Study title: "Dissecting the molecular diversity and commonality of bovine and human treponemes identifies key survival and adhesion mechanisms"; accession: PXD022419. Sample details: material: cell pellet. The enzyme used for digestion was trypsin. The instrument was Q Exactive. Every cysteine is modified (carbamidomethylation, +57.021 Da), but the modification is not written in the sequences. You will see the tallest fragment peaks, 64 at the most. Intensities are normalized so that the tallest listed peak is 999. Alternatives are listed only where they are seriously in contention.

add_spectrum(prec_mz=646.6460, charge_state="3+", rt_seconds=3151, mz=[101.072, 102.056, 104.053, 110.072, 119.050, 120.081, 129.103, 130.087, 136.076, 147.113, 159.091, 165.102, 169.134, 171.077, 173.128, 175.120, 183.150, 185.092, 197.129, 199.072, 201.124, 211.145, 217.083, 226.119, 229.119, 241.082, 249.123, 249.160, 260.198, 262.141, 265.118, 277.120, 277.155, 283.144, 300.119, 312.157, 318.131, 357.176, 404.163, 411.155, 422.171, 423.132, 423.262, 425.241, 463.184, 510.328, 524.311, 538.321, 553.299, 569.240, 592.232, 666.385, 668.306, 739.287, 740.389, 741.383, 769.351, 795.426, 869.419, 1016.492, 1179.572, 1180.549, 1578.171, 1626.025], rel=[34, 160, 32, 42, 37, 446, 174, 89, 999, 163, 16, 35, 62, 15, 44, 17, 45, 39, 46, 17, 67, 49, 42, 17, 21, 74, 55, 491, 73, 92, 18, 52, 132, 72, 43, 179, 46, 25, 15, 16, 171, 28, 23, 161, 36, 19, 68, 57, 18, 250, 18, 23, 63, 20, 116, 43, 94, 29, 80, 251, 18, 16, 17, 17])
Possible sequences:
- IPVDIQEEGSTTVFCDK [99%]
Mods: only the fixed ones; Chemical formula: C83H132N20O31S; Share of listed intensity explained: 42%; Source protein: Beta sliding clamp (dnaN, A0A0B7GV75); Protein positions: 57-73; Neutral mass: 1936.916 Da; Order not shown by the fragments: I1-P2, V3-D4, E8-T11
Explained peaks: 101.07 = Imm-Q, 102.06 = Imm-E, 120.08 = Imm-F, 129.10 = y1-H2O, 130.09 = y1-NH3, 147.11 = y1, 183.15 = a2, 211.15 = b2, 262.14 = y2, 312.16 = int(PVD), 357.18 = int(DIQ), 404.16 = y3-H2O, 422.17 = y3, 423.13 = int(FCD), 425.24 = b4, 510.33 = a5, 538.32 = b5, 553.30 = int(PVDIQ), 569.24 = y4, 666.39 = b6, 668.31 = y5, 769.35 = y6, 795.43 = b7
Likely interfering peptide: LYFESETYLK, 2+, precursor 646.83. Ions: 260.20 = y2, 277.16 = b2, 423.26 = y3, 524.31 = y4, 740.39 = y6, 1016.49 = y8